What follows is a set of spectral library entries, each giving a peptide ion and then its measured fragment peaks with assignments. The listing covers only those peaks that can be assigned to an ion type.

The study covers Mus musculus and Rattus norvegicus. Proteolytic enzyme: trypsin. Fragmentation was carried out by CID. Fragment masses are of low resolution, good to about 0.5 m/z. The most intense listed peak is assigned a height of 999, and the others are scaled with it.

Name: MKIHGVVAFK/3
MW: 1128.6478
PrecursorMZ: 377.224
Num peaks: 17
120.1 49 imm(F)
129.1 175 y_1-18
147.0 58 y_1
294.2 59 y_2
333.7 165 b_6(2+) or y_9(3+)
345.3 56 a_3
379.3 153 y_7(2+)
418.5 157 b_8(2+)
435.9 638 y_8(2+)
464.3 286 y_4
465.3 62 y_4 iso1
492.4 151 b_9(2+)
499.9 999 y_9(2+)
510.3 44 b_4
620.4 206 y_6
621.5 51 y_6 iso1
757.5 48 y_7
Est. probability: 99%

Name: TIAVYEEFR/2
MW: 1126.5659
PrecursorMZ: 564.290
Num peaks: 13
187.1 246 a_2
215.0 189 b_2
286.1 171 b_3
322.2 66 y_2
357.3 71 a_4
385.3 124 b_4
451.3 85 y_3
530.4 74 b_5-18
580.3 155 y_4
743.4 681 y_5
842.4 191 y_6
913.4 999 y_7
953.5 171 b_8
Est. probability: 99%